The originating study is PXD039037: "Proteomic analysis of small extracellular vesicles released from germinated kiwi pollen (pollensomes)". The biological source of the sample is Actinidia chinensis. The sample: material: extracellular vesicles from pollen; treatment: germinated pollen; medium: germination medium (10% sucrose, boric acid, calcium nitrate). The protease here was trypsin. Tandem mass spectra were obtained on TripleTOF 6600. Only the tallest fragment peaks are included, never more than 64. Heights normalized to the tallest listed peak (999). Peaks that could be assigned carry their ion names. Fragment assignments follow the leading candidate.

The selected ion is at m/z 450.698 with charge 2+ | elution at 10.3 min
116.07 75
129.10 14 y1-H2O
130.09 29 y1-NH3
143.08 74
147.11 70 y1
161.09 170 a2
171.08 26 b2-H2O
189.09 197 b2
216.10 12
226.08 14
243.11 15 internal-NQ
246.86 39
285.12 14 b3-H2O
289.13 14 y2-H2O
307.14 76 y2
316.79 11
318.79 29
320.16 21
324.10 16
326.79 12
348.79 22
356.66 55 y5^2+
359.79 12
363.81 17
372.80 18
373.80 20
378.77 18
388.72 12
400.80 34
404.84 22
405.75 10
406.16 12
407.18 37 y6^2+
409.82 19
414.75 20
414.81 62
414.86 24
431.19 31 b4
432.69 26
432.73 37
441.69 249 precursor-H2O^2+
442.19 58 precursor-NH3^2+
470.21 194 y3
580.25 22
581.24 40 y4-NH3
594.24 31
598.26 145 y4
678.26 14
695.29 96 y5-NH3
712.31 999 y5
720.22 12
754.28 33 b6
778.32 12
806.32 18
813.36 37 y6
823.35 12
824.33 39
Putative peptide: STNQYC[Carbamidomethyl]K (99%)
Modified residues: carbamidomethylation on C6; Theoretical neutral mass: 899.3807 Da; Backbone bonds with an ion: 6 of 6; Observed mass: 899.381 Da; Order taken from the database: none